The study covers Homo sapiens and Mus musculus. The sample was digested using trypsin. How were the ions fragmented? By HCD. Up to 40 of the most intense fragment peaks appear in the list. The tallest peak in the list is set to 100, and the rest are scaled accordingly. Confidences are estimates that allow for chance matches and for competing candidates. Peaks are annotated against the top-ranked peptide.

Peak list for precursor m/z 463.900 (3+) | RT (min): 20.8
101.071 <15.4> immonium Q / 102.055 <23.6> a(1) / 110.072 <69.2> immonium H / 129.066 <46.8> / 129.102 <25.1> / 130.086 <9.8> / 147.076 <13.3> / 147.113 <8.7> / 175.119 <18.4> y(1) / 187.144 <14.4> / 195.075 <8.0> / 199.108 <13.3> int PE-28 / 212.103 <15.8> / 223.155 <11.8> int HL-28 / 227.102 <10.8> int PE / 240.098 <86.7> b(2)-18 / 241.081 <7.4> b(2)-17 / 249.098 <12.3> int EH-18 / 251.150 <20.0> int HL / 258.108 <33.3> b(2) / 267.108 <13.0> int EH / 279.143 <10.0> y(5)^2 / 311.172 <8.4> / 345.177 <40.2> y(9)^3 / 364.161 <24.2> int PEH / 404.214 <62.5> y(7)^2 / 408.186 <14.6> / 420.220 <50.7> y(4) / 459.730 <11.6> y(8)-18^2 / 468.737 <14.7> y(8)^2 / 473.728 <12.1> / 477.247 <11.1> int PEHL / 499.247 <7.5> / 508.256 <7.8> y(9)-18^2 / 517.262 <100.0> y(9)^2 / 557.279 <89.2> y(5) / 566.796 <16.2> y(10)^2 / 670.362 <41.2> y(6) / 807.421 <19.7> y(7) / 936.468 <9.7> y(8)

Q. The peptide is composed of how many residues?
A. It contains 12 residues.

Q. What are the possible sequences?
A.
* EQVPEHLHGSTR	99%